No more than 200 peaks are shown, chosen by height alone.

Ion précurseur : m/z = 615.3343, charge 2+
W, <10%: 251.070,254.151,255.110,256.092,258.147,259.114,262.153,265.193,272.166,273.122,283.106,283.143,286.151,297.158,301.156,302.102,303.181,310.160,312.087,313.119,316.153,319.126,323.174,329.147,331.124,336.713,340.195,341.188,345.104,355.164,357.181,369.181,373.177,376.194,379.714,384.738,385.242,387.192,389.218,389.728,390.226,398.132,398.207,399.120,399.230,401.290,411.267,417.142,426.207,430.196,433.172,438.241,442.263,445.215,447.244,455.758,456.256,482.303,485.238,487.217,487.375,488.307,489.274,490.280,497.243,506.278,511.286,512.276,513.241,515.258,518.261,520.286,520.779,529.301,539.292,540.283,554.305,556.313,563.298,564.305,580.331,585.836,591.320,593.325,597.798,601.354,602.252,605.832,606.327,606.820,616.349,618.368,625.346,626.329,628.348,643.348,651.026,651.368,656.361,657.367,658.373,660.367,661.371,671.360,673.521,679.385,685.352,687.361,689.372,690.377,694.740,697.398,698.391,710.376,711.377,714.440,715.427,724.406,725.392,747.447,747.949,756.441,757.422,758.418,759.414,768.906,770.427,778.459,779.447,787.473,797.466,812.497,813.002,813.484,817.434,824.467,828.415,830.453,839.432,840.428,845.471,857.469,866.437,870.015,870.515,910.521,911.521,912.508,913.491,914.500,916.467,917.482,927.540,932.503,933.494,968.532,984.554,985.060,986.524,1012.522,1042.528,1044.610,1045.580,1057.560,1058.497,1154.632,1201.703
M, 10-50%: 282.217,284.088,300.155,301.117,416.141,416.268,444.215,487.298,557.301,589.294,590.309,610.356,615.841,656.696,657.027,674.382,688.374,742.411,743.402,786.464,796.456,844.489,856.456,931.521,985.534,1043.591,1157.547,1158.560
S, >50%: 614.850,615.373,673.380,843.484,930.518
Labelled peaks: {"258.147": "internal ISG", "272.166": "a3", "286.151": "y2-NH3", "300.155": "b3", "301.156": "b3 M+1", "303.181": "y2", "316.153": "internal DIS", "369.181": "b4-H2O", "387.192": "b4", "399.230": "y3-NH3", "416.268": "y3", "426.207": "b5-H2O", "444.215": "b5", "445.215": "b5 M+1", "487.298": "y4", "529.301": "a6", "539.292": "b6-H2O", "557.301": "b6", "606.327": "parent-H2O 2+", "606.820": "parent-NH3 2+", "656.361": "y5-NH3", "673.380": "y5", "674.382": "y5 M+1", "786.464": "y6", "787.473": "y6 M+1", "843.484": "y7", "844.489": "y7 M+1", "912.508": "y8-H2O", "913.491": "y8-NH3", "914.500": "y8-NH3 M+1", "930.518": "y8", "931.521": "y8 M+1", "1043.591": "y9"}
Rank 1: ADISGLWALQR
Probability correct: 99%
Molecular formula: C55H88N16O16
Theoretical neutral mass: 1228.6564 Da
Precursor error: -1.9 ppm
Share of listed intensity explained: 35%
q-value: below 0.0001
Observed mass: 1228.654 Da
Order not fixed by the main ion series: A1-D2, Q10-R11

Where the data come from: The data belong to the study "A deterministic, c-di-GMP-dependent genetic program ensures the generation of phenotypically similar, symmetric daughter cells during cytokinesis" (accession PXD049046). Source species: Myxococcus xanthus. Sample details: material: cells; treatment: biotin 100 µM and cephalexin 35 µg/ml; time: 4 h; medium: 1% CTT liquid medium; extract: streptavidin enrichment of biotinylated proteins, on-bead tryptic digest. Proteolytic enzyme: trypsin. These are HCD spectra acquired on Orbitrap Exploris 480.